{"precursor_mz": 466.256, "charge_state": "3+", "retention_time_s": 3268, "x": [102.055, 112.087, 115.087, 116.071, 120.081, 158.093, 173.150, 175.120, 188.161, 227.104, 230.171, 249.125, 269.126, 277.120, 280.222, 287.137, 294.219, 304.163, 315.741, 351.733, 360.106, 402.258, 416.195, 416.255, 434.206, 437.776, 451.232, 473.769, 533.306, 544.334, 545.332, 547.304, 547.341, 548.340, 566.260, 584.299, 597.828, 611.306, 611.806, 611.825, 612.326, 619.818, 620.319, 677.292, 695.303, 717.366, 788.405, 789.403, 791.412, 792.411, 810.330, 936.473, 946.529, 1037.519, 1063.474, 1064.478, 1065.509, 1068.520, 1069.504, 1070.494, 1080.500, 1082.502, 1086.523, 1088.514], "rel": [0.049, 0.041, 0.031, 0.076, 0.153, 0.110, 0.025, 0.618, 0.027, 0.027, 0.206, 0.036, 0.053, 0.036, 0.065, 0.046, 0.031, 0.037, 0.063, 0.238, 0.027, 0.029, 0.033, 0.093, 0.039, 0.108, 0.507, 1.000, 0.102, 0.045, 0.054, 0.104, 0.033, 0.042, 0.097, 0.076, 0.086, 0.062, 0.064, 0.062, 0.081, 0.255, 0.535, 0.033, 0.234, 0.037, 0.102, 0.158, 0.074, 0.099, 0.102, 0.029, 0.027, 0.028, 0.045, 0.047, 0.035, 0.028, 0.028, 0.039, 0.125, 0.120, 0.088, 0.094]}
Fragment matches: 175.120 -> y1 +R | 304.163 -> y2 +E | 451.232 -> y3 +F | 566.260 -> y4 +D | 695.303 -> y5 +E | 810.330 -> y6 +D | 294.219 -> b1²⁺ +(+229.16)-K(+229.16) | 351.733 -> b2²⁺ +D | 416.255 -> b3²⁺ +E | 946.529 -> b4 +D | 473.769 -> b4²⁺ | 547.304 -> b5²⁺ +F | 611.825 -> b6²⁺ +E | 158.093 -> y1-NH3 | 287.137 -> y2-NH3 | 434.206 -> y3-NH3 | 677.292 -> y5-H2O | 249.125 -> internal-FE-CO | 277.120 -> internal-FE | 360.106 -> internal-DED | 102.055 -> imm(E) | 112.087 -> imm(R-NH3) | 120.081 -> imm(F) | 230.171 -> cleaved tag | 612.326 -> b6²⁺ iso1
Top hit: (+229.16)-K(+229.16)DEDFER
Est. probability: 99%
PTMs: a TMT 6/10/11-plex tag on the N-terminus and a TMT 6/10/11-plex tag on K1
Chemical formula: C55[13C]8H99N13[15N]2O20
Monoisotopic mass: 1395.7400 Da
Backbone bonds with an ion: 6 of 6
Neutral mass: 1395.746 Da

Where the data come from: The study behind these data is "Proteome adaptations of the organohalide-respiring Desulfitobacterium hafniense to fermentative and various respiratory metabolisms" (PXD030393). The sample under study is from Desulfitobacterium hafniense DCB-2. Digestion enzyme: trypsin. Run on Orbitrap Fusion Lumos, fragmented with HCD.